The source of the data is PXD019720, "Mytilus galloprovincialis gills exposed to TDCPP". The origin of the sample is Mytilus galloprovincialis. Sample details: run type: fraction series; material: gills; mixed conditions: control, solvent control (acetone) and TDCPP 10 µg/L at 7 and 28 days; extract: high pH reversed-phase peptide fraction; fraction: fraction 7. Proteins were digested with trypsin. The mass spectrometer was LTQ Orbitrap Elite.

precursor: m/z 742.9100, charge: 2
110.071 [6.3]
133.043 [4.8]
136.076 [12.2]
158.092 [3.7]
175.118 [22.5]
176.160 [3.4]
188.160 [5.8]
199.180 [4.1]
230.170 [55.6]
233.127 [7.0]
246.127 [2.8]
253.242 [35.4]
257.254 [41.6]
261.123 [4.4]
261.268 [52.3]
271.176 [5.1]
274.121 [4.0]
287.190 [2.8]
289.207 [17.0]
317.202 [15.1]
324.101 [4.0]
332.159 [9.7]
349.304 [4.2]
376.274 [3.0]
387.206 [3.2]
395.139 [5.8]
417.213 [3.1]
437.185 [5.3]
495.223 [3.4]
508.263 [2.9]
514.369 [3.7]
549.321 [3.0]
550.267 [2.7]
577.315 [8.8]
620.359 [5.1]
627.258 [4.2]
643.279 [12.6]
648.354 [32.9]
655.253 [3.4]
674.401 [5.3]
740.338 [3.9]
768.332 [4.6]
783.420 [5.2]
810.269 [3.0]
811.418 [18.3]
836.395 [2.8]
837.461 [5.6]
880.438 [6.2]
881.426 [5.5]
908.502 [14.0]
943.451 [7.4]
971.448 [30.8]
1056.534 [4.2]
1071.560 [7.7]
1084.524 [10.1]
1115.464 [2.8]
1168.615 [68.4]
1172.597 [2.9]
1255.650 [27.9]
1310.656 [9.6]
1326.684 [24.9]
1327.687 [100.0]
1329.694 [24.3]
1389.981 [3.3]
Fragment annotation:
133.043  immonium C(cam)
136.076  immonium Y
158.092  y(1)-NH3
175.118  y(1)
230.170  tag ion
271.176  y(2)-NH3
289.207  a(1)
317.202  b(1)
332.159  internal PYA
387.206  internal C(cam)LL
395.139  internal AYC(cam)
437.185  internal YC(cam)L
495.223  internal PYAY
514.369  y(4)
549.321  a(3)
550.267  internal YC(cam)LL
577.315  b(3)
620.359  a(4)
648.354  b(4)
655.253  internal PYAYC(cam)
674.401  y(5)
768.332  internal PYAYC(cam)L
783.420  a(5)
811.418  b(5)
837.461  y(6)
908.502  y(7)
943.451  a(6)
971.448  b(6)
1056.534  a(7)
1071.560  y(8)
1084.524  b(7)
1168.615  y(9)
Likeliest peptide: (tmt)-SPYAYC(cam)LLIR [99%]
Modified residues: a TMT 6/10/11-plex tag on the N-terminus and carbamidomethylation on C6
Molecular formula: C66[13C]4H110N15[15N]O17S
Calculated monoisotopic mass: 1483.8060 Da
Mass error: -0.4 ppm
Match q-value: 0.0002
Source protein: Coatomer subunit gamma (MGAL_10B001934, A0A8B6BSR2)
Protein's organism: Mytilus galloprovincialis
Precursor neutral mass: 1483.805 Da